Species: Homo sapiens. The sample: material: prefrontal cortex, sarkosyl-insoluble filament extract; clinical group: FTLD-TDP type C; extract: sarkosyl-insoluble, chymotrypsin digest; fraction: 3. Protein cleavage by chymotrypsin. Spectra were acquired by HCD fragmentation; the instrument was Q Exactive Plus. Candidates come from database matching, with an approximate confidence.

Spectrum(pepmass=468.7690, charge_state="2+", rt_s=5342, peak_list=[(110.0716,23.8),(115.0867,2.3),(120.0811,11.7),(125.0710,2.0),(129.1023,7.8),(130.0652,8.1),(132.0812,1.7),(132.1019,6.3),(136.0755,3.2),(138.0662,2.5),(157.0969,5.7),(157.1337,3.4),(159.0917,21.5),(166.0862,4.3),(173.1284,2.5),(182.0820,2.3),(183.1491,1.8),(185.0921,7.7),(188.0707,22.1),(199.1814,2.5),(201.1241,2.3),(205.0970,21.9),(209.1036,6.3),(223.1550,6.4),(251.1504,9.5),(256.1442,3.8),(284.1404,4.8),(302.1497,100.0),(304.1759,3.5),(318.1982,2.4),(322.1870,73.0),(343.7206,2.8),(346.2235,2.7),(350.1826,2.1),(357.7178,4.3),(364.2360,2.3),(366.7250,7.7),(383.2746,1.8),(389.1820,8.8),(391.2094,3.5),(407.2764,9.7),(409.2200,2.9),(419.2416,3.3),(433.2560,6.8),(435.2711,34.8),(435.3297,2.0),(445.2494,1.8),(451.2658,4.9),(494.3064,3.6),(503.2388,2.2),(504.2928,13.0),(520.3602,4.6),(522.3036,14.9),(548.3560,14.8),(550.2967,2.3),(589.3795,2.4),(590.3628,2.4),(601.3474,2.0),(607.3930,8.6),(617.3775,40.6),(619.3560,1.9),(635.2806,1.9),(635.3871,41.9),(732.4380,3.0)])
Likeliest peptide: LAHILSPW (99%)
Explained intensity: 75%; Organism: Homo sapiens; Precursor neutral mass: 935.523 Da; Stretches of unproven order: L1-H3
Fragment matches: 110.0716 imm(H), 157.0969 int SP-CO, 157.1337 a2, 159.0917 imm(W), 173.1284 int LS-CO, 185.0921 int SP, 201.1241 int LS, 205.0970 y1, 209.1036 int AH, 223.1550 int HI-CO, 251.1504 int HI, 284.1404 y2-H2O, 302.1497 y2, 304.1759 b3-H2O, 318.1982 b6^2, 322.1870 b3, 357.7178 b7-H2O^2, 364.2360 int HIL, 366.7250 b7^2, 389.1820 y3, 407.2764 a4, 435.2711 b4, 451.2658 int HILS, 520.3602 a5, 548.3560 b5, 607.3930 a6, 617.3775 b6-H2O, 635.3871 b6, 732.4380 b7